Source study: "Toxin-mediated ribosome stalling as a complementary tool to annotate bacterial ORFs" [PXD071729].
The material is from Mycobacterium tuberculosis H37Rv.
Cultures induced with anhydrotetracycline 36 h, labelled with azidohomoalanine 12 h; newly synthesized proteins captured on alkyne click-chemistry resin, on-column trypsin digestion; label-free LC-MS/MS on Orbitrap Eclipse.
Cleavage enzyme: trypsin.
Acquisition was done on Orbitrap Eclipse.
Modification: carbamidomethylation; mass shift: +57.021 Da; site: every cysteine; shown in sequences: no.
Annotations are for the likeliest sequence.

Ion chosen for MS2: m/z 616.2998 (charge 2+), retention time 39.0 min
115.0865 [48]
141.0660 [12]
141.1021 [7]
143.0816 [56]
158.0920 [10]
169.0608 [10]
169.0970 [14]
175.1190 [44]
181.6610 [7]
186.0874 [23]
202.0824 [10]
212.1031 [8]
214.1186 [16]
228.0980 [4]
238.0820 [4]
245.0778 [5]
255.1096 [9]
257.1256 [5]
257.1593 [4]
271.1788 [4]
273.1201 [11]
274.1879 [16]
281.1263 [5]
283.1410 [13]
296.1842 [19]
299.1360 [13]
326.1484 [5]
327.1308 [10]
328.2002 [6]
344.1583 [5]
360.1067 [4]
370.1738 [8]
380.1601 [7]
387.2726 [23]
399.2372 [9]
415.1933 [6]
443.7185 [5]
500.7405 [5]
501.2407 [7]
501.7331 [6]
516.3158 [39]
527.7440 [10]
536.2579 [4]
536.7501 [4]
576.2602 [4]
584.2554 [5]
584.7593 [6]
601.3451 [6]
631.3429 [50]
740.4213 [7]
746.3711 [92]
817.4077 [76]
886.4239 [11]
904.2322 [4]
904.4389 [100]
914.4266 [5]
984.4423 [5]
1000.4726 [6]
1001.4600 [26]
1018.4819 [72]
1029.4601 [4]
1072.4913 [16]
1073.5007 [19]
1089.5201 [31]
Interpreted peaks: {"175.1190": "y1+", "274.1879": "y2+", "387.2726": "y3+", "516.3158": "y4+", "631.3429": "y5+", "746.3711": "y6+", "817.4077": "y7+", "904.4389": "y8+", "1018.4819": "y9+", "1089.5201": "y10+", "143.0816": "b2+", "214.1186": "b3+", "415.1933": "b5+", "158.0920": "y1-NH3+", "257.1593": "y2-NH3+", "886.4239": "y8-H2O+", "443.7185": "y8-H2O++", "1000.4726": "y9-H2O+", "1001.4600": "y9-NH3+", "500.7405": "y9-H2O++", "1072.4913": "y10-NH3+", "536.2579": "y10-H2O++", "536.7501": "y10-NH3++", "115.0865": "a2+", "186.0874": "internal AN", "202.0824": "internal NS", "245.0778": "internal DE", "255.1096": "internal ANS-H2O", "257.1256": "internal AAN", "273.1201": "internal ANS", "344.1583": "internal AANS", "360.1067": "internal DDE", "1073.5007": "y10-NH3+ M+1"}
Top hit: AAANSADDEIVR - secure
PTMs: none
Chemical formula: C49H82N16O21
Calculated mass: 1230.5840 Da
Bonds covered: 10 of 11
From protein: RNA-binding protein (Rv1976c, O53977)
Precursor neutral mass: 1230.585 Da
Residues the ladder does not order: none